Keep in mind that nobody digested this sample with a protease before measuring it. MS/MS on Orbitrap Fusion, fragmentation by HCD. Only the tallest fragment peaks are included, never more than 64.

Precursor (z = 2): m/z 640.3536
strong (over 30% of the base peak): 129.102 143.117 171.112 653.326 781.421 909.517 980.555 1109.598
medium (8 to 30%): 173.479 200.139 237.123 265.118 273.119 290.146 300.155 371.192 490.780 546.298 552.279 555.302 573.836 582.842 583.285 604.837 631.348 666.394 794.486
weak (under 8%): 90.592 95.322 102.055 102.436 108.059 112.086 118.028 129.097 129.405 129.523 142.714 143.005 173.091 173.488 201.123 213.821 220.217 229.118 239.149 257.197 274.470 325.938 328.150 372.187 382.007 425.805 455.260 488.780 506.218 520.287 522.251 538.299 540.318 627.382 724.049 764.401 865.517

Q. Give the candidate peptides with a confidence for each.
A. AVEAKKTYVRD (prob. 99%)

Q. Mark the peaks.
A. 102.055 (Imm-E) | 112.086 (Imm-R-NH3) | 143.117 (a2) | 171.112 (b2) | 200.139 (internal AK) | 201.123 (internal VE-CO) | 229.118 (internal VE) | 237.123 (internal TY-CO) | 257.197 (internal KK) | 265.118 (internal TY) | 273.119 (y2-NH3) | 290.146 (y2) | 300.155 (b3) | 371.192 (b4) | 372.187 (y3-NH3) | 455.260 (y7++) | 490.780 (y8++) | 520.287 (internal TYVR) | 546.298 (y9-H2O++) | 552.279 (y4) | 555.302 (y9++) | 573.836 (b10++) | 604.837 (y10++) | 627.382 (b6) | 631.348 (p-H2O++) | 653.326 (y5) | 764.401 (y6-NH3) | 781.421 (y6) | 909.517 (y7) | 980.555 (y8) | 1109.598 (y9)

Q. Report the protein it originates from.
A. Elongation factor Tu, mitochondrial (TUFM, P49411), residues 47 to 57.

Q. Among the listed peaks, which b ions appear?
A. b2, b3, b4, b6 and b10.

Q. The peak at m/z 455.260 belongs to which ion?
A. The peak at m/z 455.260 comes from y7++, that is, the last 7 residues (KKTYVRD), charge 2+.